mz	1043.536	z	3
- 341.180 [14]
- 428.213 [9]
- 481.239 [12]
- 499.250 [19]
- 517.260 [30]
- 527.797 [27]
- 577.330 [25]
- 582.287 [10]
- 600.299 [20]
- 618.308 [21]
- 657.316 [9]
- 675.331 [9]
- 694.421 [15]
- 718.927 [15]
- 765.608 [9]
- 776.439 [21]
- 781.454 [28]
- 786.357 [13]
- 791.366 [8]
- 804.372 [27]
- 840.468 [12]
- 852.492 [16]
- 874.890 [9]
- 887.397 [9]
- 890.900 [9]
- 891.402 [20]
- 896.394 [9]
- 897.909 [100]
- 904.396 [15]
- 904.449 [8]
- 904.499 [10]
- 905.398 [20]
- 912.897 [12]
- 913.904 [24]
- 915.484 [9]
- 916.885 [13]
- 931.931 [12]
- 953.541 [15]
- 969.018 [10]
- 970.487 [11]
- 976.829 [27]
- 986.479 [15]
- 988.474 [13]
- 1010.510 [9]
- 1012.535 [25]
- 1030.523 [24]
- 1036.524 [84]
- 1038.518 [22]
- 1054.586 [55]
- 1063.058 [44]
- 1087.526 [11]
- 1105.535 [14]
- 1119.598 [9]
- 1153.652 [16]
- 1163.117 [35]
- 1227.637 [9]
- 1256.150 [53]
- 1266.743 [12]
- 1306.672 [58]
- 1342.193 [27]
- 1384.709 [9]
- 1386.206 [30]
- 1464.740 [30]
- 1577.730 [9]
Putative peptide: VTSASATGESLTSEQQN[Deamidated]GLLVTTASPHSLLK (confidence 99%)
Modified residues: deamidation on N17
Molecular formula: C132H222N36O51
Theoretical neutral mass: 3127.5885 Da
Matched intensity: 64%
Backbone bonds with an ion: 22 of 30
Measured neutral mass: 3127.586 Da
Residues whose order the peaks leave open: S3-S5, G18-L19, P26-K31
Fragment annotation:
ion	m/z
y25 2+	1306.67
y10	1054.59
y24 2+	1256.15
y20 2+	1063.06
y22 2+	1163.12
b6	517.26
y29 2+	1464.74
y7	781.45
y26 2+	1342.19
b9	804.37
y29 3+	976.83
y10 2+	527.80
y11 2+	577.33
y19 2+	1012.54
b7	618.31
y15 2+	776.44
b7-H2O	600.30
b10	891.40
b6-H2O	499.25
y8	852.49
y11	1153.65
y14 2+	718.93
y9	953.54
y6	694.42
b11-H2O	986.48
b4-H2O	341.18
b12	1105.54
b9-H2O	786.36
y12	1266.74
y16 2+	840.47
b12-H2O	1087.53
y18 2+	969.02
y17 2+	904.50
b8	675.33
b16	1577.73
y23 2+	1227.64
y30 3+	1010.51
b5-H2O	428.21
b8-H2O	657.32
y21 2+	1119.60

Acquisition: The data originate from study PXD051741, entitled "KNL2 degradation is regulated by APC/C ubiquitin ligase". The analysed material came from Arabidopsis thaliana. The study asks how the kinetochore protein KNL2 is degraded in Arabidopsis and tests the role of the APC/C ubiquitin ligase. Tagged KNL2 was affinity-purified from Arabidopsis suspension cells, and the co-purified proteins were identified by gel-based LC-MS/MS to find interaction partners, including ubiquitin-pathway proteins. GS-tagged KNL2 was affinity-purified on IgG magnetic beads from PSB-D cell extracts, separated by SDS-PAGE, and the gel lanes were sliced and digested in-gel with trypsin. Peptides were run on a C18 nanoLC coupled to a maXis plus UHR-QTOF with DDA and CID. Recorded for this sample: extract: IgG bead affinity purification, in-gel tryptic digest. Enzyme used for proteolysis: trypsin. Note that the instrument was maXis.